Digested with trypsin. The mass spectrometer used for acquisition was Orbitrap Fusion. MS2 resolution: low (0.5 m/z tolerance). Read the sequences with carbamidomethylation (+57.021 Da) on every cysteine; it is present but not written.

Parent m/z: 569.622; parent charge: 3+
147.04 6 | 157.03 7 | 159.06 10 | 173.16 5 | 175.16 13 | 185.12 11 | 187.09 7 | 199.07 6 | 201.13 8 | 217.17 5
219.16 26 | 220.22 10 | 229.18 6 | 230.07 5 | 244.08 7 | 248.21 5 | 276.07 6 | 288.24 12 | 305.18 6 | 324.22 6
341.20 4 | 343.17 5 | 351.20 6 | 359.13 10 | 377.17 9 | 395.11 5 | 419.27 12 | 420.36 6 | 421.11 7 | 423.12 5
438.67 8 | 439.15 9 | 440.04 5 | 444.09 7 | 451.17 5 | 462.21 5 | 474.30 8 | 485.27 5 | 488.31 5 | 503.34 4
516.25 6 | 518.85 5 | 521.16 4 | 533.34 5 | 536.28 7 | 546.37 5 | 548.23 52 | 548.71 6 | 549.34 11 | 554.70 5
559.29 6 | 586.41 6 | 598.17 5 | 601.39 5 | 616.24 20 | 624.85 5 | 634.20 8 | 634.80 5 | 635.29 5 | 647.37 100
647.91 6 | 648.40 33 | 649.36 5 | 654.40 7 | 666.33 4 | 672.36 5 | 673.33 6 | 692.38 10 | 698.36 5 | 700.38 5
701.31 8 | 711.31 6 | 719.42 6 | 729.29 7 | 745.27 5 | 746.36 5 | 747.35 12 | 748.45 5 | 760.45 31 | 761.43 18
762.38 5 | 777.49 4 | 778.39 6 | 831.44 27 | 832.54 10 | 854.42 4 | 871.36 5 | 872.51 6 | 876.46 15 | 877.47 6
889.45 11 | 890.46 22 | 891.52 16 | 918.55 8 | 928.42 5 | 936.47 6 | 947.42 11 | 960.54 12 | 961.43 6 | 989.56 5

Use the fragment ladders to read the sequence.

The precursor, m/z 569.622 with charge state 3+, has neutral mass 1705.844 Da.

y series, read from the C-terminus, starting from water plus a proton (19.018):
y1 175.16: +156.14 = R
y2 288.24: +113.08 = L/I
y3 419.27: +131.03 = M
y4 548.23: +128.96 = E
y5 647.37: +99.14 = V
y6 760.45: +113.08 = L/I
y7 831.44: +70.99 = A
y8 960.54: +129.10 = E
Remainder from the last y ion to MH+: 746.31 = an unread stretch

Start at 1.007 (a proton) and follow the b series from the N-terminus:
b2 276.07: +275.06 = a gap consistent with C(+57.02) + D, or F + K/Q, or K/Q + M(+15.99)
b3 377.17: +101.10 = T
b? 634.20: +257.03 = a gap consistent with A + W, or C(+57.02) + P, or E + K/Q, or R + T
b? 747.35: +113.15 = L/I
b? 876.46: +129.11 = E
b? 947.42: +70.96 = A

Combined: [275.06]T[257.03]LEALVEMLR. These steps give only the mass of each gap. L is written for L/I.

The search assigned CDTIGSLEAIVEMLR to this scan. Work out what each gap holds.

The gap of 275.06 is C(cam)D, calculated 275.058.
The gap of 257.03 is IGS, calculated 257.138.
Calculated mass 1705.838 Da; observed 1705.844 Da.

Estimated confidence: 99%
Matched peaks: y_1 (175.16), b_2 (276.07), y_2 (288.24), b_3-H2O (359.13), b_3 (377.17), y_3 (419.27), b_8²⁺ (439.15), y_4 (548.23), b_6-H2O (616.24), b_6 (634.20), y_5 (647.37), b_7 (747.35), b_7 M+1 (748.45), y_6 (760.45), y_6 M+1 (761.43), y_7 (831.44), y_7 M+1 (832.54), b_8 (876.46), b_8 M+1 (877.47), b_9 (947.42), y_8 (960.54), y_8 M+1 (961.43)